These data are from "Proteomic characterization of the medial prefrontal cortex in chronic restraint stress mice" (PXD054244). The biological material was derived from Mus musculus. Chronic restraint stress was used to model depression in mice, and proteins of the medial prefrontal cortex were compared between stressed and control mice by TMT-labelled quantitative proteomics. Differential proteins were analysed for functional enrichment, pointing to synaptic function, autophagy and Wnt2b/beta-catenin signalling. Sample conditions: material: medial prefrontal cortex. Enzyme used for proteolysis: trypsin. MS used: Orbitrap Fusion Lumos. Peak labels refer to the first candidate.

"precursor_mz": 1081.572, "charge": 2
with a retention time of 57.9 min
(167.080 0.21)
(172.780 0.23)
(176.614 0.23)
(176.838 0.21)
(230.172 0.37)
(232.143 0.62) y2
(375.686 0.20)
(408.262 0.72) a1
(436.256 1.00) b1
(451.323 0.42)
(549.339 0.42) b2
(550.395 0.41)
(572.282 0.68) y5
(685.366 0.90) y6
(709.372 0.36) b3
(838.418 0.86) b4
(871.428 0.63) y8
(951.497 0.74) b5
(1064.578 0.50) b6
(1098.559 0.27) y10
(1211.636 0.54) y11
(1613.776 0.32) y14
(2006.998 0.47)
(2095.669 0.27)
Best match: [TMTpro]-MLC[Carbamidomethyl]EILQVGELPNEGR [0.99]
PTMs: a TMTpro tag on the N-terminus and carbamidomethylation on C3
Formula: C86[13C]7H157N23[15N]2O29S2
Monoisotopic mass: 2161.1196 Da
Matched intensity: 74%
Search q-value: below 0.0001
Species: Mus musculus
Measured neutral mass: 2161.129 Da
Order not shown by the fragments: Q7-V8, G9-E10, P12-E14, G15-R16